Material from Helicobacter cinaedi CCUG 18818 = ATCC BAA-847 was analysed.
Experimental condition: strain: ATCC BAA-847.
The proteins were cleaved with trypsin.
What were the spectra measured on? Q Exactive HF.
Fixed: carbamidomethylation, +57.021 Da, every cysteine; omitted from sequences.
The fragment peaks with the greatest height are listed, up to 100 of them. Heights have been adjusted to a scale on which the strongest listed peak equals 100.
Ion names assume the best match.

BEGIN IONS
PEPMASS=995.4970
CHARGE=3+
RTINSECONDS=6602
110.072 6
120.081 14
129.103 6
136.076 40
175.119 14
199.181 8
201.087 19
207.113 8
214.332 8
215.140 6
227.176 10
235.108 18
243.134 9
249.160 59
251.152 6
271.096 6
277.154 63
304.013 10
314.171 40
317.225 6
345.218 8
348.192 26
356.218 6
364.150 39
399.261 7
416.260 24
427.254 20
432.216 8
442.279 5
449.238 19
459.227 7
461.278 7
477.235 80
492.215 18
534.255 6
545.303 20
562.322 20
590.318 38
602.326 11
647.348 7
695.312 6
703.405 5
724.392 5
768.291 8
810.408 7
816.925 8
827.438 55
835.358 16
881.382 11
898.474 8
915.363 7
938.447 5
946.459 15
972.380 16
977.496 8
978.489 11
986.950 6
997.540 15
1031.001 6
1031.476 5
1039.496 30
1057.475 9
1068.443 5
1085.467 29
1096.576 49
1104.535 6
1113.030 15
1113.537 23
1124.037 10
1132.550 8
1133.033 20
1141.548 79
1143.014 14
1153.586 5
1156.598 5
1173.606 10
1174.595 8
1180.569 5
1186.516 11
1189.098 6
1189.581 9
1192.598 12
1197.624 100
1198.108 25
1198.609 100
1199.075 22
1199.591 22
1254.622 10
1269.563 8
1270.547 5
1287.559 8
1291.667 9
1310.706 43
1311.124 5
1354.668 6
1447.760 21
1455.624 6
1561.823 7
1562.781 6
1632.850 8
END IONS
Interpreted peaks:
110.072: Imm-H
120.081: Imm-F
136.076: Imm-Y
175.119: y1
199.181: internal LI-CO
201.087: internal AE
207.113: internal YA-CO
215.140: internal IT
227.176: internal LI
235.108: internal YA
243.134: internal EL
249.160: a2
251.152: internal HI
277.154: b2
314.171: internal AEL
348.192: b3
356.218: internal ELI
364.150: internal YAE
416.260: y4
427.254: internal AELI
449.238: a4
459.227: b4-H2O
477.235: b4
545.303: y5
562.322: a5
590.318: b5
602.326: y6
647.348: y13-NH3^2+
703.405: b6
724.392: y14^2+
810.408: y8-NH3
816.925: y16^2+
827.438: y8
898.474: y9
946.459: y19^2+
978.489: y10-NH3
1039.496: y21^2+
1096.576: y11
1113.030: y22^2+
1113.537: y22^2+ M+1
1132.550: y23-H2O^2+
1133.033: y23-NH3^2+
1141.548: y23^2+
1189.581: y24-NH3^2+
1197.624: y12
1254.622: y25^2+
1310.706: y13
1354.668: y27^2+
1447.760: y14
1561.823: y15
1632.850: y16
Plausible peptides:
1) IYAELIGFGESGDANHITTPAPQGEGALR	confident, 99%
Modifications: none; Theoretical neutral mass: 2983.4676 Da; Share of listed intensity explained: 68%; Bond coverage: 20 of 28; Source protein: 3-oxoacyl-[acyl-carrier-protein] synthase 2 (fabF, A0AAI8MLC1); Protein positions: 256-284; Observed mass: 2983.469 Da; Order not shown by the fragments: I1-Y2, G9-E10, S11-D13, T19-P20, P22-Q23, G26-L28